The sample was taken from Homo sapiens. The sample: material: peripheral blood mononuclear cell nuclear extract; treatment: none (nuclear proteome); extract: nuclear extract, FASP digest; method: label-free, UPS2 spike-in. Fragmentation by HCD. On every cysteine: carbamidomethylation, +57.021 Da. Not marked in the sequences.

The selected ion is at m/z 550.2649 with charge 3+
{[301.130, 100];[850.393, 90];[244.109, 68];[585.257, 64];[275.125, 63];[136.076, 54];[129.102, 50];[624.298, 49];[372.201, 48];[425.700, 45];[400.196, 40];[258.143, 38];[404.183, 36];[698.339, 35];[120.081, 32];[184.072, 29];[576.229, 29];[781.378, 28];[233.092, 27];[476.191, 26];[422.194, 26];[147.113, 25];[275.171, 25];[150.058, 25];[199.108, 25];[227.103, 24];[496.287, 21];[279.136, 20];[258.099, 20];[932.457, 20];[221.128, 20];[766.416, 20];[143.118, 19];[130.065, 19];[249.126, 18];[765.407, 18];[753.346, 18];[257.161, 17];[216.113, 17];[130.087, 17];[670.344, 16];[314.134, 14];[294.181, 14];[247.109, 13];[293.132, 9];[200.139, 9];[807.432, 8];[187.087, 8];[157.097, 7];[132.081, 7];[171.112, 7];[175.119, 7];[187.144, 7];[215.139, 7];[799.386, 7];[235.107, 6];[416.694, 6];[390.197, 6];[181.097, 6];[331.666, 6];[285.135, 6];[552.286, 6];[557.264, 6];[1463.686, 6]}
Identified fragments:
y1 +K: 147.113
y2 +Q: 275.171
y3 +D: 390.197
y5 +SF: 624.298
y6 +E: 753.346
y7 +P: 850.393
y7^2+: 425.700
b2 +HH: 275.125
b3 +F: 422.194
b4 +Y: 585.257
b4^2+: 293.132
b5 +L: 698.339
b6 +T: 799.386
b6^2+: 400.196
y1-18: 129.102
y1-17: 130.087
y2-18: 257.161
y2-17: 258.143
y3-17^2+: 187.087
y7-18^2+: 416.694
b3-18: 404.183
b6-18: 781.378
a4: 557.264
a5: 670.344
int. TP-28: 171.112
int. TP-18: 181.097
int. LT-28: 187.144
int. TP: 199.108
int. LT: 215.139
int. PE: 227.103
int. SF: 235.107
int. HF: 285.135
int. PES: 314.134
int. PESFD: 576.229
immonium F: 120.081
immonium Y: 136.076
Hits:
1) HHFYLTPESFDQK, probability 0.99
Elemental formula: C77H105N19O22
Calculated monoisotopic mass: 1647.7682 Da
Error: +2.9 ppm
Protein: Beta-parvin (PARVB, Q9HBI1)
Residues: 303-315
Observed mass: 1647.773 Da
Residues the ladder does not order: S9-F10